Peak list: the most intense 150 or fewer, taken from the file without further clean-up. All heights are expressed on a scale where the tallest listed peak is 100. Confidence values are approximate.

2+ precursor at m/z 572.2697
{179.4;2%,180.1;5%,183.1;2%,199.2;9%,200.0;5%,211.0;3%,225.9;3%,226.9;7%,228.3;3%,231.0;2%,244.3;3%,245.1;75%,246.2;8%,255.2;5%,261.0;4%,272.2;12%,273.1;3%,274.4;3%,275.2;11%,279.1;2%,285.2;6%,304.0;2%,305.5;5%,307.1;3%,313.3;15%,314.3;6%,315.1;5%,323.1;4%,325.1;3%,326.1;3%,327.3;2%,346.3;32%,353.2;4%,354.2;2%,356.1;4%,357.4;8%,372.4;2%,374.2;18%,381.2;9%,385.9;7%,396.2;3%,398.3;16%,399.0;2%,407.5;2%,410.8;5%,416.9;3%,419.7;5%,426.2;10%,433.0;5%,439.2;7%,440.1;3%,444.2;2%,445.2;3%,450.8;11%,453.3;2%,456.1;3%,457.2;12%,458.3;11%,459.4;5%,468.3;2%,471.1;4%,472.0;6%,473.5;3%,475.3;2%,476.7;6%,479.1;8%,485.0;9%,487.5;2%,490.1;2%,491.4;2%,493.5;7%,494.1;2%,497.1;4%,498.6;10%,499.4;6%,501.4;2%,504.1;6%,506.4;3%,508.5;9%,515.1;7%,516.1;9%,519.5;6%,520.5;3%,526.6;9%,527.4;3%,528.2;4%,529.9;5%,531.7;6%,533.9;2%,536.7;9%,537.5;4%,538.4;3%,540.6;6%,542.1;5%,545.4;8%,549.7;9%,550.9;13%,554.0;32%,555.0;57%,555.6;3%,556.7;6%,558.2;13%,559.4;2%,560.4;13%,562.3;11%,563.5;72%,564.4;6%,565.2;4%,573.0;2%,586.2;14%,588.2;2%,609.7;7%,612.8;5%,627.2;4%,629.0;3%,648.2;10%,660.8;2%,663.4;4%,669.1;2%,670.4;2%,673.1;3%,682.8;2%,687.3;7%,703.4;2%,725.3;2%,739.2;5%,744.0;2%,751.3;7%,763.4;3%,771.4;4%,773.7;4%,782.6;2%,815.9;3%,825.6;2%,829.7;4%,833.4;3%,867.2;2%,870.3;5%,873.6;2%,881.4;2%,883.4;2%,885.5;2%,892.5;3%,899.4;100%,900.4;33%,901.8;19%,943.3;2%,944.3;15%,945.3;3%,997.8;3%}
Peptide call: AKAGEESPEPE (confidence 99%)
Mods: none
Formula: C47H74N12O21
Calculated monoisotopic mass: 1142.5091 Da
Precursor error: +13.7 ppm
Explained intensity: 34%
Cleavages seen: 7 of 10
Measured neutral mass: 1142.525 Da
Order not shown by the fragments: A3-E5, P10-E11
Explained peaks: 245.1 -> y2, 374.2 -> y3, 471.1 -> y4, 558.2 -> y5, 687.3 -> y6, 944.3 -> y9, 536.7 -> y10++, 457.2 -> b5, 586.2 -> b6, 899.4 -> b9, 356.1 -> y3-H2O, 183.1 -> b2-NH3, 439.2 -> b5-H2O, 563.5 -> p-H2O++, 440.1 -> b5-H2O 13C, 900.4 -> b9 13C, 945.3 -> y9 13C

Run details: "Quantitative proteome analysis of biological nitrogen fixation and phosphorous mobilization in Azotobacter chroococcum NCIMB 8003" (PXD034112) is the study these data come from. Sample details: organism: Azotobacter chroococcum; strain: NCIMB 8003; material: cells. Proteolysis was carried out with trypsin. Instrument used: Orbitrap Fusion. Fragmentation used: CID. Low-resolution MS/MS; allow 0.5 m/z on fragment masses.